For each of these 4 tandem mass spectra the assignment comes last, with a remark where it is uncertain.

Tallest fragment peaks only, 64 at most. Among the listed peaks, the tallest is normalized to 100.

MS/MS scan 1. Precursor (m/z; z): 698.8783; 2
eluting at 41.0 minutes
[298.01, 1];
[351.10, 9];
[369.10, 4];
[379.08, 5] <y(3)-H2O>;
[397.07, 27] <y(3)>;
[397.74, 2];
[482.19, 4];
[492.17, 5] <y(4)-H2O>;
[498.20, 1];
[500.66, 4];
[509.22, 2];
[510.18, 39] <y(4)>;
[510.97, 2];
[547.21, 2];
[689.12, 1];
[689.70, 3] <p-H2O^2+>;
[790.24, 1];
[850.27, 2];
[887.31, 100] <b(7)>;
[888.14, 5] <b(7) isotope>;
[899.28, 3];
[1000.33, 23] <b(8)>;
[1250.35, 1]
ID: LRKM[Oxidation]VDQLFCK, probability 0.35; another sequence or form, probability 0.65

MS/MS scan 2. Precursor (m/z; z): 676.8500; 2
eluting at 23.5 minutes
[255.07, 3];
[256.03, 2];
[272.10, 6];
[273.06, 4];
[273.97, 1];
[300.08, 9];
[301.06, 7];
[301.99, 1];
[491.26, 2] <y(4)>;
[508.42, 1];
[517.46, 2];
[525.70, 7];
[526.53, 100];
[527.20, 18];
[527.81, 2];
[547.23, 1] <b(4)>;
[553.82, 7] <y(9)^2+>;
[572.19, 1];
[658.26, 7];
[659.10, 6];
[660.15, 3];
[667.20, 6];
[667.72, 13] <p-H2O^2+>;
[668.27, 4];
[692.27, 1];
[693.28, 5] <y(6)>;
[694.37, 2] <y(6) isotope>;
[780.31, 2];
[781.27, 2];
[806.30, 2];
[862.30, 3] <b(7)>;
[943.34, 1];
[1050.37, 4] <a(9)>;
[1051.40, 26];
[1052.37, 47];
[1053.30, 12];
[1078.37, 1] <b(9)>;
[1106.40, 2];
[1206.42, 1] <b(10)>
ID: FVYHLSDLCKK, probability 0.90
Modified residues: none
Precursor error: -7.7 ppm
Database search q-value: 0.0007

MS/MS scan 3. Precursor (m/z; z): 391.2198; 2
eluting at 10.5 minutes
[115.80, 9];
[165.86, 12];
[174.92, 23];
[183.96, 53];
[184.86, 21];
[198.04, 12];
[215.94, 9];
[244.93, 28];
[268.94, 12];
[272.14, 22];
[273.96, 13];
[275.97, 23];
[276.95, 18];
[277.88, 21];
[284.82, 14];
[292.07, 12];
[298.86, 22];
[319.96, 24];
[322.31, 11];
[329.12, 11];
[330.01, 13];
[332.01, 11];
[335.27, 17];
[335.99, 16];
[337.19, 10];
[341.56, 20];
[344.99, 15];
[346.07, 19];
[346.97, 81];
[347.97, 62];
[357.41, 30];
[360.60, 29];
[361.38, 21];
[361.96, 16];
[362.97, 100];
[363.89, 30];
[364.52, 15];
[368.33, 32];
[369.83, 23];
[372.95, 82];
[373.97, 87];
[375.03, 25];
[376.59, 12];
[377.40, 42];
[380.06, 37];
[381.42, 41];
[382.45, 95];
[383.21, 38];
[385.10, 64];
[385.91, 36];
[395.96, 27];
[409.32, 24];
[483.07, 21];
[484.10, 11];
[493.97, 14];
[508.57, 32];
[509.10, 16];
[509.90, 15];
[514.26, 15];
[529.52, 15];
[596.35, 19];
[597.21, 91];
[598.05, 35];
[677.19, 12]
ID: unidentified

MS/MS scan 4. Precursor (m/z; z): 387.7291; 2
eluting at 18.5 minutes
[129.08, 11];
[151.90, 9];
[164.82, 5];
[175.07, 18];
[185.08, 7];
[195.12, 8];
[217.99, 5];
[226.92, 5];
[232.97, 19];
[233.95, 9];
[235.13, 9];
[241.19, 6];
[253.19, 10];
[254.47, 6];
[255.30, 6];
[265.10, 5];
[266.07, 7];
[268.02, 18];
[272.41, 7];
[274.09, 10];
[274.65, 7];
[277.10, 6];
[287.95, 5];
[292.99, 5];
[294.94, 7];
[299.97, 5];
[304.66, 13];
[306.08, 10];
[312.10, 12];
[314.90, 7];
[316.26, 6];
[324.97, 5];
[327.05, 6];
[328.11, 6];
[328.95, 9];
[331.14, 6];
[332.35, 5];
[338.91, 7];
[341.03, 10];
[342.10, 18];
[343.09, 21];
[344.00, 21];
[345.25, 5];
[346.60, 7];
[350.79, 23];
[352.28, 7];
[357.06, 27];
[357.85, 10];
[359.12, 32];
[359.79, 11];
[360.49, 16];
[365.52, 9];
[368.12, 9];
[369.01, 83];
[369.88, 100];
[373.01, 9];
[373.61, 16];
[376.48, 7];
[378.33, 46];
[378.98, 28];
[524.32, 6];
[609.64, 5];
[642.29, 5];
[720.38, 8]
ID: no confident match

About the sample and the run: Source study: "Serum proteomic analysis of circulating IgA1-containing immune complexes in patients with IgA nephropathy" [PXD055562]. The analysed material came from Homo sapiens. The study asks which serum proteins travel with IgA1 in circulating immune complexes in IgA nephropathy. Serum IgA1 from patients and healthy controls was purified and separated by size exclusion chromatography into three molecular forms: immune complexes, polymeric IgA1 and monomeric IgA1. Each form was proteolytically digested and its proteome profiled by LC-MS. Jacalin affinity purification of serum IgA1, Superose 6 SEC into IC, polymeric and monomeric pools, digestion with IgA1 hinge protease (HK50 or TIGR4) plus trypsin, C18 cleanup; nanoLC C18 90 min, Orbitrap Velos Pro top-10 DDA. The proteins were cleaved with trypsin. Recorded on LTQ Orbitrap Velos. MS2 resolution: low (0.5 m/z tolerance).